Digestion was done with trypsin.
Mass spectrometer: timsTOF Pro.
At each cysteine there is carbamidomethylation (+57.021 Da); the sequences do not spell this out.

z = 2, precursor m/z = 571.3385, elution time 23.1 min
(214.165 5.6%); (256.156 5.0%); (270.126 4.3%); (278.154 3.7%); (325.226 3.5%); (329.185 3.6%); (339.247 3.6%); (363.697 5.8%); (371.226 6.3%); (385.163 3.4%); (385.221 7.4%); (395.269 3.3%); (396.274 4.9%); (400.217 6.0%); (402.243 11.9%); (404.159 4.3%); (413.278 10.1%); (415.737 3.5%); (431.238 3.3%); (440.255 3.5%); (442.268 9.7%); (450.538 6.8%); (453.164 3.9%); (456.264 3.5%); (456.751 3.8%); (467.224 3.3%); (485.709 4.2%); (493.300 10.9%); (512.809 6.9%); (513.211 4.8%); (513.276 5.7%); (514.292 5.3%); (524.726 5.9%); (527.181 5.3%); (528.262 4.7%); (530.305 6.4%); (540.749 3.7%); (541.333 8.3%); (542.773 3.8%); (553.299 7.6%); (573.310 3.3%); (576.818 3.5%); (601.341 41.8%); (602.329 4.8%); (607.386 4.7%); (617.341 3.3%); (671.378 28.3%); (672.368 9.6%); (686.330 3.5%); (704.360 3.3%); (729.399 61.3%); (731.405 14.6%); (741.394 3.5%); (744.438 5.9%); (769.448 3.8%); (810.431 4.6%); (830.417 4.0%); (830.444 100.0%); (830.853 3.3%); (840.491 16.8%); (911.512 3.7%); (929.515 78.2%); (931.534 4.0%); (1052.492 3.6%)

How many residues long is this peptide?
12 residues.

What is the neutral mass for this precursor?
Evaluating 2 × (m/z − 1.00728) gives 1140.662 Da.

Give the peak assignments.
y4 = 402.243, y5 +Q = 530.305, y6 +A = 601.341, y7 +A = 672.368, y8 +G = 729.399, y9 +T = 830.444, y10 +V = 929.515, b4 = 413.278, b6 +GA = 541.333, y4-NH3 = 385.221, y5-NH3 = 513.276, y10-H2O = 911.512, y10-H2O++ = 456.264, y10-NH3++ = 456.751, y11-H2O++ = 512.809, b4-H2O = 395.269, int. IVTG = 371.226

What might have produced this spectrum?
- VIVTGAAQGIGR	99%

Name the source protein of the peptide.
2,3-dihydro-2,3-dihydroxybenzoate dehydrogenase (entA, F8WJT0), residues 18 to 29.

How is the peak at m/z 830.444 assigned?
The peak at m/z 830.444 is assigned to y9, which represents the last 9 residues (TGAAQGIGR), charge 1+.

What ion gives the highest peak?
At m/z 830.444 the ion is y9, which denotes the last 9 residues (TGAAQGIGR), charge 1+.

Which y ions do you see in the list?
y4, y5, y6, y7, y8, y9 and y10.